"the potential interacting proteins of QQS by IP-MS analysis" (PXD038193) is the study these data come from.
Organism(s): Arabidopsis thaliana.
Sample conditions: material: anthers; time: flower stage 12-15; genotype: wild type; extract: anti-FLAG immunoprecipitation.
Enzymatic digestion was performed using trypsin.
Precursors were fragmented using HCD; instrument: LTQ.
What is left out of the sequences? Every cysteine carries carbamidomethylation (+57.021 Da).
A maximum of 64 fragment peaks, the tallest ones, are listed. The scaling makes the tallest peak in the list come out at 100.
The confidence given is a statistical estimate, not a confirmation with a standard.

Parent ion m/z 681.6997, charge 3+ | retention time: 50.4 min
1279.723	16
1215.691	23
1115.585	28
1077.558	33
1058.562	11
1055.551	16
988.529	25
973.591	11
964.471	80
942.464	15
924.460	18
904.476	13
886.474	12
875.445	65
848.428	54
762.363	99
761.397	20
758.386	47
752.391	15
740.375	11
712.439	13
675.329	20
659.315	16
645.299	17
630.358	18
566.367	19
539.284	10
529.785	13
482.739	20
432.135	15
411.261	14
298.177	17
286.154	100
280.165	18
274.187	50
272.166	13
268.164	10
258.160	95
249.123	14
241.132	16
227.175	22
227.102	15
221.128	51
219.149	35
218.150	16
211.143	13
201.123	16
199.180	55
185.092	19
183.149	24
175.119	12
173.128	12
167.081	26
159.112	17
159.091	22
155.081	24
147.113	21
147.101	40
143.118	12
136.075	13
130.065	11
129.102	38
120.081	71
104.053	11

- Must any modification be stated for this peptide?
  Nope.

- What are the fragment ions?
  147.113	y1 +K
218.150	y2 +A
675.329	y6
762.363	y7 +S
875.445	y8 +I
988.529	y9 +L
227.175	b2 +LI
659.315	b7
758.386	b8 +V
942.464	b10 +PS
1055.551	b11 +L
129.102	y1-H2O
201.123	y2-NH3
740.375	b8-H2O
924.460	b10-H2O
199.180	a2
268.164	int AVP
280.165	int PSL-H2O
298.177	int PSL
411.261	int PSLL
432.135	int SNDD

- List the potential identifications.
  LIGCGSAVPSLLISNDDLAK
Confidence in the match: 0.99
Competing matches: none found

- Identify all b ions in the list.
  b2, b7, b8, b10 and b11.

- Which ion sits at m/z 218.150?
  The peak at m/z 218.150 comes from y2, that is, the last 2 residues (AK), charge 1+.

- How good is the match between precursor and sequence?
  We calculate m/z 681.6979, so the error is +2.7 ppm.

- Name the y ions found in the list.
  y1, y2, y6, y7, y8 and y9.